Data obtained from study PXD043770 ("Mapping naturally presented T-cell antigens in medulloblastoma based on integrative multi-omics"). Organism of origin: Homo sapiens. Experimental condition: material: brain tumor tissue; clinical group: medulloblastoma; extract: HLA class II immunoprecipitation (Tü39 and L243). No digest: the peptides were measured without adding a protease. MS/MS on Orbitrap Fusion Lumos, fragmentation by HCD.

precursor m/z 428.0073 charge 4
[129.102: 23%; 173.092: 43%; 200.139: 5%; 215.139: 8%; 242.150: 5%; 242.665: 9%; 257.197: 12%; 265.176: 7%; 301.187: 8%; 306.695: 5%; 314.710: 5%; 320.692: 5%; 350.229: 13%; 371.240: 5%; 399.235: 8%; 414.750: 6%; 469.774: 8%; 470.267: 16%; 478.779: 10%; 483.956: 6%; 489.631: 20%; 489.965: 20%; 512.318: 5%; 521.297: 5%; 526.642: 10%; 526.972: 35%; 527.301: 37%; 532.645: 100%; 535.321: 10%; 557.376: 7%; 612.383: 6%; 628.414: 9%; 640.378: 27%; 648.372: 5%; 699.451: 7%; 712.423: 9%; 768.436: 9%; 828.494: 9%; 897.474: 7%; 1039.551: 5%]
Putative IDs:
  LERIQIQEAAKKKPG 0.99
Calculated mass: 1707.9996 Da; Intensity explained: 69%; Backbone bonds with an ion: 12 of 14; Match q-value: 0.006; From protein: Testican-2 (SPOCK2, Q92563); Position in protein: 317-331; Protein's organism: Homo sapiens; Order not fixed by the main ion series: P14-G15
Assignments: 173.092 y2, 200.139 AK internal, 215.139 a2, 242.150 IQ internal, 257.197 KK internal, 301.187 y3, 314.710 y6 2+, 320.692 b5 2+, 350.229 y7 2+, 371.240 a3, 399.235 b3, 414.750 y8 2+, 469.774 y9-H2O 2+, 470.267 y9-NH3 2+, 478.779 y9 2+, 489.631 y13 3+, 489.965 y13 3+ iso1, 512.318 b4, 532.645 y14 3+, 535.321 y10 2+, 557.376 y5, 612.383 a5, 628.414 y6, 640.378 b5, 699.451 y7, 828.494 y8